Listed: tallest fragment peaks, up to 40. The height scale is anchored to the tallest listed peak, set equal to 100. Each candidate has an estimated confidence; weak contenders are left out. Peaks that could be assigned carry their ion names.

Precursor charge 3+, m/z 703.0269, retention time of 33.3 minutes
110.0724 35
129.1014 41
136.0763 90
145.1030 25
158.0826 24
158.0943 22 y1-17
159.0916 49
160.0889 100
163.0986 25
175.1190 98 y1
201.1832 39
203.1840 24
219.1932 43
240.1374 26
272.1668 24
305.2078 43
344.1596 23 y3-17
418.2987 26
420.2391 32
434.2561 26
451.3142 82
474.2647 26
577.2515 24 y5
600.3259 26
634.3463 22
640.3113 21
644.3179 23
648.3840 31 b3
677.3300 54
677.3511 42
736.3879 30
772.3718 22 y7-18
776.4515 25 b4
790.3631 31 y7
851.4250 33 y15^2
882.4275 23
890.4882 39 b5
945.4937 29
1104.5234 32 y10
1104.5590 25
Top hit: [+304.2054]-TIEQNISNLNVSEADR
Match probability: 0.90
Formula: C80[13C]7H147N26[15N]O33
Monoisotopic mass: 2106.0860 Da
Error: -12.9 ppm
Share of listed intensity explained: 26%
Bonds covered: 8 of 15
Protein match: Condensin complex subunit 2 (NCAPH, A0ABI7Y5N0)
Protein positions: 210-225
Protein's organism: Felis catus
Observed mass: 2106.059 Da
Order not shown by the fragments: I2-E3, S7-L9, N10-V11, S12-D15

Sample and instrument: Source species: Felis catus. Cats were orally infected with Toxoplasma gondii PRU cysts or given PBS, and six organs were harvested on day 7 post-infection. iTRAQ 8-plex proteomics compared infected and control cats in each organ. Conditions of this sample: time: 7 days post-infection. The digest was prepared with trypsin. Instrument | TripleTOF 5600.